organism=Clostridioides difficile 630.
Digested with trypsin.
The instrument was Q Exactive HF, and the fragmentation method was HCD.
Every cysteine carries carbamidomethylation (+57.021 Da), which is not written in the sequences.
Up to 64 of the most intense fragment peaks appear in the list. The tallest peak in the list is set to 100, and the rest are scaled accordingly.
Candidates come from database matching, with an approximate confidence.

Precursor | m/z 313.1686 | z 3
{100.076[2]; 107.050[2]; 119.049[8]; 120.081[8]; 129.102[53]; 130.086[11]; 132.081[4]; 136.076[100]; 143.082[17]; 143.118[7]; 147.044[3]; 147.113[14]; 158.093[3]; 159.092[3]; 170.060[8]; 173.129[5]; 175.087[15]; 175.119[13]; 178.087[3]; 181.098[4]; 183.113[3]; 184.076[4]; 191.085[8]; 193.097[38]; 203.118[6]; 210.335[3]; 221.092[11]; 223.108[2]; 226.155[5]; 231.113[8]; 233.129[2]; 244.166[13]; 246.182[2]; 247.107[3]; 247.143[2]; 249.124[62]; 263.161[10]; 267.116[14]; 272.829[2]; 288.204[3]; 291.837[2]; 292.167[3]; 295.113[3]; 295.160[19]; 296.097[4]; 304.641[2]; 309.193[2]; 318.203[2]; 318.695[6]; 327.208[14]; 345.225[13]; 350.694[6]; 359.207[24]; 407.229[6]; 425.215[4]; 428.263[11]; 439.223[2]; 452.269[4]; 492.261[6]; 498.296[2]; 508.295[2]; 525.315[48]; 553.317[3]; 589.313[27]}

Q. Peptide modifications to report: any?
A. Yes, this peptide has oxidation on M5.

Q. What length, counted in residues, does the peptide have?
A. Its length is 8 residues.

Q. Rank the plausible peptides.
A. GYKPM[+15.9949]GIR, probability 99%

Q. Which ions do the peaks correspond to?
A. 136.08 (Imm-Y), 525.32 (y5-CH4SO), 193.10 (a2), 589.31 (y5), 359.21 (y6++), 295.16 (y5++), 327.21 (y6-CH4SO++), 345.23 (y3), 175.12 (y1), 428.26 (y4-CH4SO), 221.09 (b2), 263.16 (y5-CH4SO++), 350.69 (y6-NH3++), 492.26 (y4), 288.20 (y2), 158.09 (y1-NH3), 291.84 (p-CH4SO+++)

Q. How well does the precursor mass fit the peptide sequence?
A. The theoretical m/z is 313.1690, which gives an error of -1.2 ppm.

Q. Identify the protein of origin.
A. Nicotinate phosphoribosyltransferase (CD630_35430, Q181E1), residues 251 to 258.

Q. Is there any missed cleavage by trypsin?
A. No missed sites.